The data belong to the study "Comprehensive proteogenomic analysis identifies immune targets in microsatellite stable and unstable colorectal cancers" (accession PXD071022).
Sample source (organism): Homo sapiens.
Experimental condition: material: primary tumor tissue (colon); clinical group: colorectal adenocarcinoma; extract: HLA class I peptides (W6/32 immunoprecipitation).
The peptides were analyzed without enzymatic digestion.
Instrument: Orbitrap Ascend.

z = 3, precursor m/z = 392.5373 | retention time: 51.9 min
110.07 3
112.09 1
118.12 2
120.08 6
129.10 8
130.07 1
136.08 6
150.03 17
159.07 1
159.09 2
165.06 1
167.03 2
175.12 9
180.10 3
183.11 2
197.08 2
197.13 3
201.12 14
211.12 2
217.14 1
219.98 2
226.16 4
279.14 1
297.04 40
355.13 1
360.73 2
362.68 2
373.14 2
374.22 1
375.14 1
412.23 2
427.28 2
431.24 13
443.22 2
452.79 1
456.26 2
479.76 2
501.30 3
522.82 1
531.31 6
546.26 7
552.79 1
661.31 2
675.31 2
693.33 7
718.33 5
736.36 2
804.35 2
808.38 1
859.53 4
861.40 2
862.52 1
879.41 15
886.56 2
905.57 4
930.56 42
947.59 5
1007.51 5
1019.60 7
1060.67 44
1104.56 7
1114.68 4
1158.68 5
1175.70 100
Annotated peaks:
  374.22 y3 +QRA
  431.24 y4 +G
  546.26 y5 +D
  693.33 y6 +F
  879.41 y7 +W
  1007.51 y8 +K
  1104.56 y9 +P
  552.79 y9²⁺
  675.31 y6-H2O
  861.40 y7-H2O
  112.09 Imm-R-NH3
  120.08 Imm-F
  159.09 Imm-W
Match: APKWFDGQRA
Match confidence: confident, 99%
Mods: none
Calculated monoisotopic mass: 1174.5883 Da
Intensity explained: 15%
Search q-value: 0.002
Neutral mass: 1174.590 Da
Residues the ladder does not order: Q8-A10